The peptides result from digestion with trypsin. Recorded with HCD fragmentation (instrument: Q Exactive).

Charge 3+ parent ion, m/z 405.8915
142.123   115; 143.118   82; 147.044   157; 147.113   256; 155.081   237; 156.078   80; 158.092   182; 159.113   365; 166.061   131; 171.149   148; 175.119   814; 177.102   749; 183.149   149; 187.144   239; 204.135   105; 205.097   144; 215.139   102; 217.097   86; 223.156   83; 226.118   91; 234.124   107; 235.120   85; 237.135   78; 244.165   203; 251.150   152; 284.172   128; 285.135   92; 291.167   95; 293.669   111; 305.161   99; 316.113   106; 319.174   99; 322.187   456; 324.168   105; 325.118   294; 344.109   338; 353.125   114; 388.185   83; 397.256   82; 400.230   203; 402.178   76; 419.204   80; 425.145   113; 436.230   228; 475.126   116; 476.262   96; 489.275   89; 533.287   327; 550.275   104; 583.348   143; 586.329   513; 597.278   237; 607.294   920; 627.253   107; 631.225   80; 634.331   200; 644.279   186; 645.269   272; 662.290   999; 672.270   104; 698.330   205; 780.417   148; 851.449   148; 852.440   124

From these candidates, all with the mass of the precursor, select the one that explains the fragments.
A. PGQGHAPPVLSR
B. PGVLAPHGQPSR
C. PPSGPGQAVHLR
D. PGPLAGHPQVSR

Answer D: PGPLAGHPQVSR. Matching b and y ions: 2 for A, 2 for B, 1 for C and 7 for D.

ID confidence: near certain, 99%
Explained peaks: b2 155.081, y1-17 158.092, y1 175.119, b3-18 234.124, y5(2+) 293.669, y4 489.275, y5 586.329, y7 780.417, y8 851.449